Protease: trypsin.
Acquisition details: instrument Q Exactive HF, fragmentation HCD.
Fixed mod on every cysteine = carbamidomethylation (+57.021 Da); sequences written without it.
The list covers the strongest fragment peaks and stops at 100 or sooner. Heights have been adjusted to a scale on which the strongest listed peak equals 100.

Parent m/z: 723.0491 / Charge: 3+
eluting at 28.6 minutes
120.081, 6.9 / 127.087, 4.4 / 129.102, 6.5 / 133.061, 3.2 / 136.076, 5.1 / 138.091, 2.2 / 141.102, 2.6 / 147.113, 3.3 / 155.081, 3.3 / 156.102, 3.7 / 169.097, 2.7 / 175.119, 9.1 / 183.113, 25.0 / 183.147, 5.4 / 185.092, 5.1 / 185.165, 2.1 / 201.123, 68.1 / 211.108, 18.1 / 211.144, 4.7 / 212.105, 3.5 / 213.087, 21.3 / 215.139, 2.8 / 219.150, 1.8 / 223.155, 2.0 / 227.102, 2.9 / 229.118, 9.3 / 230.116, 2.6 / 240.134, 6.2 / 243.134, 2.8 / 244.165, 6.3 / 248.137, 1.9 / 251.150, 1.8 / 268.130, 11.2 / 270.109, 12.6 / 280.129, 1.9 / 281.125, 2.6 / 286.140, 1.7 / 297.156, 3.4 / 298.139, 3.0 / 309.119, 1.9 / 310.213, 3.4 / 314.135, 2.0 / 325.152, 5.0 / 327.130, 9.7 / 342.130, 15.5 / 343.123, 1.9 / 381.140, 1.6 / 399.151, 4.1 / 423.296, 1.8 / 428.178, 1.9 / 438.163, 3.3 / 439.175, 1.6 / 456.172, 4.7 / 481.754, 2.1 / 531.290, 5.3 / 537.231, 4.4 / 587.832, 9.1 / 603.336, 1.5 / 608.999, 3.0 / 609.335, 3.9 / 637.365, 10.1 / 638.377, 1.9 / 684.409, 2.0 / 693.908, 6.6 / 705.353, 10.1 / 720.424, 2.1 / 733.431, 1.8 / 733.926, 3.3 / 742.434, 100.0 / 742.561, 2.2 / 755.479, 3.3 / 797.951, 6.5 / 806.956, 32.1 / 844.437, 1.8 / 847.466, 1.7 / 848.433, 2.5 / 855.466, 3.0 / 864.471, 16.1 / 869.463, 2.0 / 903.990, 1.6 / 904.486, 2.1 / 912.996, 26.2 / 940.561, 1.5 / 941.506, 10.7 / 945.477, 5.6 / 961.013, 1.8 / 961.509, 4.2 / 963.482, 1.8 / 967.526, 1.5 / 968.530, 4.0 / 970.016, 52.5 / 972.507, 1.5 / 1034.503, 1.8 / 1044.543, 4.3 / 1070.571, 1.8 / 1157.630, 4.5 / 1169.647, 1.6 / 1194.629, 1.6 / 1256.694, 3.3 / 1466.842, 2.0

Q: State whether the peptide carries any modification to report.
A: No modification to report.

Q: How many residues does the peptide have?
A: It has 21 residues.

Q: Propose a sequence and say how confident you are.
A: EVGGPDEPIVLVTRPSTSGTR (99%)

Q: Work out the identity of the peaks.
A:
175.12 y1 +R
705.35 y7
481.75 y9^2+ +TR
531.29 y10^2+ +V
587.83 y11^2+ +L
637.37 y12^2+ +V
693.91 y13^2+ +I
742.43 y14^2+ +P
806.96 y15^2+ +E
864.47 y16^2+ +D
913.00 y17^2+ +P
941.51 y18^2+ +G
970.02 y19^2+ +G
229.12 b2 +EV
286.14 b3 +G
945.48 y9-NH3
1044.54 y10-NH3
1157.63 y11-NH3
1256.69 y12-NH3
1466.84 y14-NH3
733.43 y14-H2O^2+
733.93 y14-NH3^2+
797.95 y15-H2O^2+
855.47 y16-H2O^2+
903.99 y17-H2O^2+
904.49 y17-NH3^2+
961.01 y19-H2O^2+
961.51 y19-NH3^2+
211.11 b2-H2O
268.13 b3-H2O
325.15 b4-H2O
537.23 b6-H2O
201.12 a2
127.09 GP-CO internal
155.08 GP internal
185.09 PS internal
211.14 PI internal
212.11 GGP internal
213.09 PD internal
227.10 EP internal
270.11 GPD internal
310.21 PIV internal
327.13 GGPD internal
342.13 PDE internal
399.15 GPDE internal
423.30 PIVL internal

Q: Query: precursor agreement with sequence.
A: Compared with the calculated m/z (723.0500), the error amounts to -1.2 ppm.

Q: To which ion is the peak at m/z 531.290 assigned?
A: You are looking at y10^2+ at m/z 531.290, which corresponds to the last 10 residues (VTRPSTSGTR), charge 2+.

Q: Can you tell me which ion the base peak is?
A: What appears at m/z 742.434 is y14^2+, namely the last 14 residues (PIVLVTRPSTSGTR), charge 2+.

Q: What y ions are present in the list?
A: y1, y7, y9, y10, y11, y12, y13, y14, y15, y16, y17, y18 and y19.